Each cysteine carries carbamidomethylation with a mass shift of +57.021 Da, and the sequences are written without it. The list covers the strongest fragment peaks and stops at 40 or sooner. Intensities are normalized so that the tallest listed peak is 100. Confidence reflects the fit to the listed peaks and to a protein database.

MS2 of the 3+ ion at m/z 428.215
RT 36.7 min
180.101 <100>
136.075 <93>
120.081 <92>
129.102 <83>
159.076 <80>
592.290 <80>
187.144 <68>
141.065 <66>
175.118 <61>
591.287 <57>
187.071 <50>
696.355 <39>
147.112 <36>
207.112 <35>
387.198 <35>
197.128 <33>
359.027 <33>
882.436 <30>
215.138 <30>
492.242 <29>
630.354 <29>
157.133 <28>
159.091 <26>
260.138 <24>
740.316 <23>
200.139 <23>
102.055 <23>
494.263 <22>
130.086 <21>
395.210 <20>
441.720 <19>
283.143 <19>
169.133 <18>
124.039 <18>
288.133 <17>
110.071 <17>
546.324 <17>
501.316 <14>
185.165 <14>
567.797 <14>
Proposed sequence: GELTWEEKYK (prob. 99%)
PTMs: none | Theoretical neutral mass: 1281.6241 Da | Cleavages seen: 5 of 9 | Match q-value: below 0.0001 | Measured neutral mass: 1281.623 Da | Order not shown by the fragments: G1-E2, E6-Y9
Peaks accounted for:
180.101 <100> ?
136.075 <93> Y immonium
120.081 <92> ?
129.102 <83> y1-H2O
159.076 <80> a2
592.290 <80> ?
187.144 <68> ?
141.065 <66> ?
175.118 <61> ?
591.287 <57> ?
187.071 <50> b2
696.355 <39> y5
147.112 <36> y1
207.112 <35> ?
387.198 <35> ?
197.128 <33> ?
359.027 <33> ?
882.436 <30> y6
215.138 <30> ?
492.242 <29> y7 2+
630.354 <29> ?
157.133 <28> ?
159.091 <26> W immonium
260.138 <24> ?
740.316 <23> ?
200.139 <23> ?
102.055 <23> E immonium
494.263 <22> ?
130.086 <21> y1-NH3
395.210 <20> ?
441.720 <19> y6 2+
283.143 <19> ?
169.133 <18> ?
124.039 <18> ?
288.133 <17> ?
110.071 <17> ?
546.324 <17> ?
501.316 <14> ?
185.165 <14> ?
567.797 <14> ?

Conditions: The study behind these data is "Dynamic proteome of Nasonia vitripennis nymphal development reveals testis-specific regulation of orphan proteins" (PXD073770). Taxon: Nasonia vitripennis. The proteins were cleaved with trypsin. Measured on Q Exactive HF.